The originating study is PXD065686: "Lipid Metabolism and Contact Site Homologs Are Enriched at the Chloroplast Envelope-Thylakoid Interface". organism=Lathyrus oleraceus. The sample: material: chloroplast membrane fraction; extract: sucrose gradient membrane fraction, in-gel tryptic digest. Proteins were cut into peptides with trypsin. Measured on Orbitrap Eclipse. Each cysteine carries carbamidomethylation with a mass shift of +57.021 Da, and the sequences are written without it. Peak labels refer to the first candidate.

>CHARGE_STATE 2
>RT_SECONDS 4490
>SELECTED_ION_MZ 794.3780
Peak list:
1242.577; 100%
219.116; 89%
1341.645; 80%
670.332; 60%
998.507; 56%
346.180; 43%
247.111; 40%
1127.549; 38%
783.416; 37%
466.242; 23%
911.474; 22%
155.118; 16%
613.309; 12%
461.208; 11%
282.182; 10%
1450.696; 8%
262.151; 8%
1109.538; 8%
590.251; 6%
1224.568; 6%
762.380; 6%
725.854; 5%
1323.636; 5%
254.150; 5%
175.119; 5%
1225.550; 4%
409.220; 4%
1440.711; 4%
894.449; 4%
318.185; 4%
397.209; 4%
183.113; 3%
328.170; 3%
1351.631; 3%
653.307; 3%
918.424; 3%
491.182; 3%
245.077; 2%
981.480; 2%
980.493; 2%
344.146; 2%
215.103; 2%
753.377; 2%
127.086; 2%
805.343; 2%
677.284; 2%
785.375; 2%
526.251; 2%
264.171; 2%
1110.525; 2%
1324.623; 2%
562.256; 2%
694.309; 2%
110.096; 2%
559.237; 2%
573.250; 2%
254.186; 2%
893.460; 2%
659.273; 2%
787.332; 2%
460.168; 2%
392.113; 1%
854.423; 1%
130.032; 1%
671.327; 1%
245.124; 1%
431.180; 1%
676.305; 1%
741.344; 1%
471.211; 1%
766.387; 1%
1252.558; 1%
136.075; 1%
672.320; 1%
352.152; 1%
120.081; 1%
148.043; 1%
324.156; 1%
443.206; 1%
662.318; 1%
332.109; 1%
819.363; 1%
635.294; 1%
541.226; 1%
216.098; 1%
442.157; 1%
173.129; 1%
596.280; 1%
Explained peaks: 175.119: y1 +R, 262.151: y2 +S, 409.220: y3 +F, 466.242: y4 +G, 613.309: y5 +F, 670.332: y6 +G, 783.416: y7 +L, 911.474: y8 +Q, 998.507: y9 +S, 1127.549: y10 +E, 1242.577: y11 +D, 1341.645: y12 +V, 671.327: y12^2, 1440.711: y13 +V, 247.111: b2 +M[+15.9949]V, 346.180: b3 +V, 461.208: b4 +D, 590.251: b5 +E, 677.284: b6 +S, 805.343: b7 +Q, 918.424: b8 +L, 245.124: y2-NH3, 596.280: y5-NH3, 653.307: y6-NH3, 766.387: y7-NH3, 893.460: y8-H2O, 894.449: y8-NH3, 980.493: y9-H2O, 981.480: y9-NH3, 1109.538: y10-H2O, 1110.525: y10-NH3, 1224.568: y11-H2O, 1225.550: y11-NH3, 1323.636: y12-H2O, 1324.623: y12-NH3, 662.318: y12-H2O^2, 183.113: b2-CH4SO, 282.182: b3-CH4SO, 328.170: b3-H2O, 397.209: b4-CH4SO, 526.251: b5-CH4SO, 659.273: b6-H2O, 741.344: b7-CH4SO, 787.332: b7-H2O, 854.423: b8-CH4SO, 219.116: a2, 318.185: a3, 562.256: a5, 762.380: p-CH4SO^2, 785.375: p-H2O^2, 215.103: internal VD, 216.098: internal SQ, 245.077: internal DE, 332.109: internal DES, 344.146: internal VDE, 431.180: internal VDES, 460.168: internal DESQ, 120.081: immonium F
Proposed sequence: M[+15.9949]VVDESQLGFGFSR
P(correct): 0.99
Formula: C69H106N18O23S; Monoisotopic mass: 1586.7399 Da; Mass error: +1.0 ppm; Explained intensity: 91%; Cleavages seen: 13 of 13; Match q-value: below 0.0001; Source protein: Rieske domain-containing protein (KIW84_025467, A0A9D5BDL3); Protein positions: 219-232; Observed mass: 1586.741 Da